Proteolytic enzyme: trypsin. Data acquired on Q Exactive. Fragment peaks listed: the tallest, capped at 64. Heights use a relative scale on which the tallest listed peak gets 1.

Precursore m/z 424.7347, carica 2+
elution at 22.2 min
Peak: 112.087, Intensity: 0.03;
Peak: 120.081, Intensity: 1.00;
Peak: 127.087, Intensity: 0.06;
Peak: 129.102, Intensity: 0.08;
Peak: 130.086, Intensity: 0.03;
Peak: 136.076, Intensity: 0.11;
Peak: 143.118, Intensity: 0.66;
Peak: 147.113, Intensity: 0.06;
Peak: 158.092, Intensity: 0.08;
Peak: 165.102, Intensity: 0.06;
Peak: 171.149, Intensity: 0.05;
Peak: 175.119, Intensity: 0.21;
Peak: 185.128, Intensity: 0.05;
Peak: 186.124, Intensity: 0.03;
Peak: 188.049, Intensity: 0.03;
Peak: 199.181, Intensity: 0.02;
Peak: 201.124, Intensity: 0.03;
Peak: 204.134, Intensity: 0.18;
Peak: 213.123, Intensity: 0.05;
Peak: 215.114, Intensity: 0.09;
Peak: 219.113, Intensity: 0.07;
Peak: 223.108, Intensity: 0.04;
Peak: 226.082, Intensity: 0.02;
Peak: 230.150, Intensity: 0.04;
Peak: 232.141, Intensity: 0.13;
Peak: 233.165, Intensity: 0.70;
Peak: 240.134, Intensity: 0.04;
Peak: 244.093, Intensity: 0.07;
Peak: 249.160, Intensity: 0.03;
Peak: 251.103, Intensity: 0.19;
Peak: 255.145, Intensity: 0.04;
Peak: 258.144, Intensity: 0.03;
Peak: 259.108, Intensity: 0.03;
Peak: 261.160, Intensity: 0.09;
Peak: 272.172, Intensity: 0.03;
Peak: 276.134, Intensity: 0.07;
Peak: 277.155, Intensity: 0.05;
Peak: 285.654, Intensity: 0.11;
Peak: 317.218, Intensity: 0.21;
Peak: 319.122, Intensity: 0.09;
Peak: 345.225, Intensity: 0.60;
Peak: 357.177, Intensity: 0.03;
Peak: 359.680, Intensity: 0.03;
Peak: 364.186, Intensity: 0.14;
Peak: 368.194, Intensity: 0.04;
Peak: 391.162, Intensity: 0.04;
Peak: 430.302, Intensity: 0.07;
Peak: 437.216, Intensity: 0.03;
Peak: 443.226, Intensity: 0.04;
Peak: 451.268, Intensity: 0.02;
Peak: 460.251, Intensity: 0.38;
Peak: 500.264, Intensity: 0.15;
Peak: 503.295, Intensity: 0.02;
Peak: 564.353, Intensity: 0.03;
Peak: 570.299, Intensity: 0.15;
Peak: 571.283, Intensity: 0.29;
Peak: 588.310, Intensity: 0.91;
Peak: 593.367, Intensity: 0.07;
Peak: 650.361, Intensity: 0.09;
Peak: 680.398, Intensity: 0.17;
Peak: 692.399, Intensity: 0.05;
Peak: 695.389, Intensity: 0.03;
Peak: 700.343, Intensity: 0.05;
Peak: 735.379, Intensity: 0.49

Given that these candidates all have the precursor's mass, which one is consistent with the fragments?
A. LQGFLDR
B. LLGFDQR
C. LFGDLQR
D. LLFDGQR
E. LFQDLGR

E, peptide LFQDLGR. For the b and y ions, the match counts are 3 for A, 3 for B, 5 for C, 3 for D and 8 for E.

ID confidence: high, 99%
Assigned peaks:
175.12,y1
232.14,y2
345.23,y3
460.25,y4
588.31,y5
735.38,y6
368.19,y6++
261.16,b2
158.09,y1-NH3
215.11,y2-NH3
443.23,y4-NH3
570.30,y5-H2O
571.28,y5-NH3
285.65,y5-H2O++
359.68,y6-NH3++
233.17,a2
244.09,int QD
276.13,int FQ
357.18,int QDL
391.16,int FQD
112.09,imm R-NH3
120.08,imm F